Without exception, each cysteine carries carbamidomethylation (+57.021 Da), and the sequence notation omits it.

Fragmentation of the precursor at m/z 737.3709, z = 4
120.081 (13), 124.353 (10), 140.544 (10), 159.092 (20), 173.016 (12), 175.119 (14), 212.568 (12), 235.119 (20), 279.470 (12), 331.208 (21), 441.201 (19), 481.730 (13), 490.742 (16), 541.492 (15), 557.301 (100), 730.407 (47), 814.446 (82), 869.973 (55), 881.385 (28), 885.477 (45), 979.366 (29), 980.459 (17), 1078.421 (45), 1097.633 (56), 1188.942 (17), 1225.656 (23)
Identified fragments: 175.12 = y1; 331.21 = y3; 557.30 = y5; 885.48 = y8; 1097.63 = y10; 730.41 = y13^2; 814.45 = y15^2; 979.37 = b7; 1078.42 = b8; 869.97 = y16-NH3^2; 881.39 = b7-H3PO4; 441.20 = b7-H3PO4^2; 980.46 = b8-H3PO4; 490.74 = b8-H3PO4^2; 235.12 = internal PH; 159.09 = Imm-W
Best match: S[+79.9663]PNREWEVLQPAPHQVITNLPEGVR - 90%
Calculated monoisotopic mass: 2945.4549 Da | Precursor mass error: -0.1 ppm | Share of listed intensity explained: 82% | Cleavages seen: 9 of 24 | Protein match: Nuclear receptor corepressor 1 (NCOR1, O75376) | Species: Homo sapiens

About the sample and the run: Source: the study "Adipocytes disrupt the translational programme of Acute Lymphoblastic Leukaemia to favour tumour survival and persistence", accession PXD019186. Organism(s): Homo sapiens. The sample: strain: Nalm-6; material: leukaemia cells isolated from co-culture; health: acute lymphoblastic leukaemia; medium: RPMI 1640 with 10% FBS; extract: phosphopeptides (TiO2 enrichment). Proteins were digested with trypsin. Data were collected on Q Exactive.